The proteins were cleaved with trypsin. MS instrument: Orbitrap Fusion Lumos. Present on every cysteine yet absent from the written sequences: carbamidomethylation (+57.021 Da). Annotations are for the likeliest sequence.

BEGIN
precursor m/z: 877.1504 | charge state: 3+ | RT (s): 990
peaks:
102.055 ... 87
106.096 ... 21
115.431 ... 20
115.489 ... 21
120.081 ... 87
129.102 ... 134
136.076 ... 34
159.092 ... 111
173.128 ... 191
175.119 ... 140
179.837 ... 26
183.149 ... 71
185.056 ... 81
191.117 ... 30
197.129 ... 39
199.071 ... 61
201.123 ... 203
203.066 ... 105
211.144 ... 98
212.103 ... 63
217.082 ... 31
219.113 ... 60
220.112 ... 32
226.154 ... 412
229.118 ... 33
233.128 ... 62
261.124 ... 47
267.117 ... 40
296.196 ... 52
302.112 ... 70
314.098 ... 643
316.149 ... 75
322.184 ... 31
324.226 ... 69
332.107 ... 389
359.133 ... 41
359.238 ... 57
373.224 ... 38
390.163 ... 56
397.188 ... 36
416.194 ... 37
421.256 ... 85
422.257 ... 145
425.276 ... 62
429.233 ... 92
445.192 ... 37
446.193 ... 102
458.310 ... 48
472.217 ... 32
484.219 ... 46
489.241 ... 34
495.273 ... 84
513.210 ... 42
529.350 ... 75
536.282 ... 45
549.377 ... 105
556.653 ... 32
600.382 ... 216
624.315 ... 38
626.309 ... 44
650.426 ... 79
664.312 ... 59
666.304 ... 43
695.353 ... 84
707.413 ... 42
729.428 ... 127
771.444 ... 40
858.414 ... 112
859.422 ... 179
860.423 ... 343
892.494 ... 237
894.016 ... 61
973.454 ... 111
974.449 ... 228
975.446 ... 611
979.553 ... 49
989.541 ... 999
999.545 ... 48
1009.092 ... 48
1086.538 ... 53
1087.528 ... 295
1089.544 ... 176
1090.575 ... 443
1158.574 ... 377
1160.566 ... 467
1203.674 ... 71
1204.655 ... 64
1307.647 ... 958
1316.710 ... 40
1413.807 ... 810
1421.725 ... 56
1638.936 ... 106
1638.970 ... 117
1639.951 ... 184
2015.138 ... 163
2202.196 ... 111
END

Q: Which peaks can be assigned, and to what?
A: y1 (175.119), y3 (359.238), y4 (458.310), y5 (529.350), y6 (600.382), y7 (729.428), y8 (892.494), y9 (989.541), y9²⁺ (495.273), y10 (1090.575), y11 (1203.674), y13 (1413.807), y13²⁺ (707.413), y14²⁺ (771.444), y15 (1638.970), y18²⁺ (979.553), y19 (2015.138), b2 (201.123), b4 (429.233), y19-NH3²⁺ (999.545), b3-H2O (296.196), a2 (173.128), int. SID (316.149), int. PLL (324.226), int. DWG (359.133), int. FPK (373.224), int. PYE (390.163), int. WGTA (416.194), int. PLLT (425.276), int. IDWG (472.217), int. PKPLL (549.377), int. PKPLLT (650.426), Imm-E (102.055), Imm-F (120.081), Imm-Y (136.076), Imm-W (159.092)

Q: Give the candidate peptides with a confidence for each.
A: LSIDWGTAFPKPLLTPYEAAVALR
Estimated confidence: secure